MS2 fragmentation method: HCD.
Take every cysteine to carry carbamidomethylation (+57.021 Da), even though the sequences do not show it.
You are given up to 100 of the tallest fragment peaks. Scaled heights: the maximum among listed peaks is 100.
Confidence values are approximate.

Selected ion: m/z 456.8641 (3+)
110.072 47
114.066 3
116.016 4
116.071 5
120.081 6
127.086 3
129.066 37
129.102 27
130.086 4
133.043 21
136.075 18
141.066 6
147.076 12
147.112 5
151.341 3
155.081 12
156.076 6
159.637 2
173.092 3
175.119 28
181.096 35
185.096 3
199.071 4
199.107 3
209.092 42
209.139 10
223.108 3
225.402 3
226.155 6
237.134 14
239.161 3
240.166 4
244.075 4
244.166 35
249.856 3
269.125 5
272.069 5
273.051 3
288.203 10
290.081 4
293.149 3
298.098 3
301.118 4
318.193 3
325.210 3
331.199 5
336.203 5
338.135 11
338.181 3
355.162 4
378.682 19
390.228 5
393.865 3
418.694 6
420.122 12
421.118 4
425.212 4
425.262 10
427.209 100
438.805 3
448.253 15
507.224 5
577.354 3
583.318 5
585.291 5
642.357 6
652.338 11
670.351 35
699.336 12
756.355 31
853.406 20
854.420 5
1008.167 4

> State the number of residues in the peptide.
Residues: 11.

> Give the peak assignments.
imm(H) (110.07); int(PG-CO) (127.09); imm(C(cam)) (133.04); int(PG) (155.08); y1 (175.12); a2 (199.11); b2-H2O (209.09); int(PGN) (269.13); int(EC-H2O) (272.07); y2 (288.20); int(EC) (290.08); y4(2+) (293.15); int(CH) (298.10); b3-H2O (338.14); y6(2+) (378.68); y7-NH3(2+) (418.69); y3 (425.26); y7(2+) (427.21); y8(2+) (507.22); y4 (585.29); y5 (699.34); y6 (756.36); y7 (853.41)

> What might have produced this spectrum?
EPECPGNCHLR
Conf.: 99%
Lower-ranked matches: none in contention

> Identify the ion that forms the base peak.
The m/z 427.209 peak is y7(2+), meaning the last 7 residues (PGNCHLR), charge 2+.

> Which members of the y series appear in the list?
y1, y2, y3, y4, y5, y6, y7 and y8.

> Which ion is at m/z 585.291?
It is y4 at m/z 585.291: the last 4 residues (CHLR), charge 1+.